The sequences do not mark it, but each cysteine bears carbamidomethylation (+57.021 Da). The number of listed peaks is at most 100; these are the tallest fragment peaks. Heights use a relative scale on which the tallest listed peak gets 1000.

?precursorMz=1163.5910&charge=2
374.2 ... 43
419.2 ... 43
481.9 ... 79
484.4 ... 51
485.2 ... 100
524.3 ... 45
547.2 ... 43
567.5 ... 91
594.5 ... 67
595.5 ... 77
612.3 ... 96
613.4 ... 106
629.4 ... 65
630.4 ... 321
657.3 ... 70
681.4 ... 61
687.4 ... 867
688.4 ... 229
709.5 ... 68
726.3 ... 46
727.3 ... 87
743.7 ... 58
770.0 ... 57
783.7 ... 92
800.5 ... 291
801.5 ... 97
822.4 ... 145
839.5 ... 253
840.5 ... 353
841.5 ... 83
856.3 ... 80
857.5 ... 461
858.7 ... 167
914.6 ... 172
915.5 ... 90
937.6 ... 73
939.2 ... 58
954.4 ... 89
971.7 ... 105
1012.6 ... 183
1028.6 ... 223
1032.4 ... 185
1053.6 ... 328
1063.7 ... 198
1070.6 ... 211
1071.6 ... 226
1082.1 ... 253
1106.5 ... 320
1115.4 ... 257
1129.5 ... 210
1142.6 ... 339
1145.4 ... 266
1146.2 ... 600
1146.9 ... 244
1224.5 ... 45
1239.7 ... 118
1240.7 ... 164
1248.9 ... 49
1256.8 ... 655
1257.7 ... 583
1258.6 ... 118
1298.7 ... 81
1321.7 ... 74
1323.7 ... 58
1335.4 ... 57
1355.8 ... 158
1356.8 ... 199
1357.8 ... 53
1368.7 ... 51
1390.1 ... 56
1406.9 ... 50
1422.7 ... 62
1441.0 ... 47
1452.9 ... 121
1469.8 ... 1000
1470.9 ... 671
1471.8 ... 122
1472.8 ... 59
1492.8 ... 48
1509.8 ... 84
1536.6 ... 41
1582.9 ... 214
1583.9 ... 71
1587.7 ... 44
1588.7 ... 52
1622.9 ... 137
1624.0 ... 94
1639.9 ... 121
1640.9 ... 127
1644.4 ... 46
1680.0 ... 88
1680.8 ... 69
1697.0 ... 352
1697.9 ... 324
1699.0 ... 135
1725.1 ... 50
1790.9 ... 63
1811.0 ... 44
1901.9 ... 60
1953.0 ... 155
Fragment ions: 630.4 -> y5 | 687.4 -> y6 +G | 800.5 -> y7 +I | 914.6 -> y8 +N | 1028.6 -> y9 +N | 1142.6 -> y10 +N | 1256.8 -> y11 +N | 1355.8 -> y12 +V | 1469.8 -> y13 +N | 1582.9 -> y14 +I | 1697.9 -> y15 +N[+0.9840] | 1811.0 -> y16 +I | 1063.7 -> y19 2+ +NSN | 629.4 -> b6 | 857.5 -> b8 +N[+0.9840]I | 971.7 -> b9 +N | 1070.6 -> b10 +V | 1298.7 -> b12 +NN | 1639.9 -> b15 +NNI | 1697.0 -> b16 +G | 1953.0 -> b18 +QQ | 484.4 -> y4-H2O | 485.2 -> y4-NH3 | 613.4 -> y5-NH3 | 1239.7 -> y11-NH3 | 612.3 -> b6-NH3 | 726.3 -> b7-H2O | 727.3 -> b7-NH3 | 839.5 -> b8-H2O | 840.5 -> b8-NH3 | 954.4 -> b9-NH3 | 1053.6 -> b10-NH3 | 1509.8 -> b14-NH3 | 1622.9 -> b15-NH3 | 688.4 -> y6 M+1 | 801.5 -> y7 M+1 | 841.5 -> b8-NH3 M+1 | 915.5 -> y8 M+1 | 1257.7 -> y11 M+1 | 1470.9 -> y13 M+1 | 1583.9 -> y14 M+1 | 1624.0 -> b15-NH3 M+1 | 1640.9 -> b15 M+1 | 1699.0 -> y15 M+1
Sequence: SLNSNIN[+0.9840]INVNNNNIGQQQVK
Posterior probability: 0.80
Competing matches: SLN[+0.9840]SNININVNNNNIGQQQVK (confidence 0.05); SLNSN[+0.9840]ININVNNNNIGQQQVK (confidence 0.05)
Protein: SWI/SNF chromatin-remodeling complex subunit SWI1 (SWI1, P09547)
Measured neutral mass: 2325.167 Da

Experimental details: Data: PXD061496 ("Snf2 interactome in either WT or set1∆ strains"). The origin of the sample is Saccharomyces cerevisiae. Sample details: material: Snf2-GFP affinity purification; extract: GFP nanobody pull-down, in-gel trypsin digest. The digest was prepared with trypsin. The measurements were made on Orbitrap Fusion. MS2 resolution: low (0.5 m/z tolerance).